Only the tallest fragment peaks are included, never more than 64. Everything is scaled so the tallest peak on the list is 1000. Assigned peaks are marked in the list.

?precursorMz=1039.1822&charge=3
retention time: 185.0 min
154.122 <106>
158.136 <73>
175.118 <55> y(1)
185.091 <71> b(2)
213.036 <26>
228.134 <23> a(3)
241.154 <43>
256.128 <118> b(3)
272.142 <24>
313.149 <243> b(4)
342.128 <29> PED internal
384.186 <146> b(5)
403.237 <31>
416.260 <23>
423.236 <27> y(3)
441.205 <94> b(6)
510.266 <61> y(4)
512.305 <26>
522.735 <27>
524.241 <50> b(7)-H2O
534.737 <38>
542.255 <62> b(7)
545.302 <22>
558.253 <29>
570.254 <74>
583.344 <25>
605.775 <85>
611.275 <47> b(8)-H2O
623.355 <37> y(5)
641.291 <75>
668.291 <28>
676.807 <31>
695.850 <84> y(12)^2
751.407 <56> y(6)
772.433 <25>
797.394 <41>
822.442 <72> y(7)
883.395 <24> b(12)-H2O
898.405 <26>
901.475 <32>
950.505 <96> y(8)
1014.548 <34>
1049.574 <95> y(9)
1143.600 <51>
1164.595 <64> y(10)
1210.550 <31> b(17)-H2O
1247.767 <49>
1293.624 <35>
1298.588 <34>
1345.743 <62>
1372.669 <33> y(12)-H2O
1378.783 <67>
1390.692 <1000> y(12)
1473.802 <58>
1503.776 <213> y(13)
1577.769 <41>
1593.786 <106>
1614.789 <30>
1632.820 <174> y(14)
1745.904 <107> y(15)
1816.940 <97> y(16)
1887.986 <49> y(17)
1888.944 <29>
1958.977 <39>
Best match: (ac)-AAAGAGTSGSGAGGAAAAALELPEDVQAQLSTFR (firm)
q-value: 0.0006
Species: Chlamydomonas reinhardtii
Order not fixed by the main ion series: A1-A2, S8-A17, P23-E24, T32-F33

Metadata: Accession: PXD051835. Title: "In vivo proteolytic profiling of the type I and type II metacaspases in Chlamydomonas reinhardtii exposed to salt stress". Sample origin: Chlamydomonas reinhardtii. Cell lysis, protein N-termini and lysines butyrylated with light (wild type) or heavy 13C4 (mutant) NHS-butyrate, 1:1 mixing, ArgC-like trypsin digestion, SCX N-terminal peptide enrichment, methionine oxidation; nanoLC C18, Q Exactive HF DDA top-8. The protein sample was treated with trypsin for digestion. The spectra were recorded on Q Exactive HF.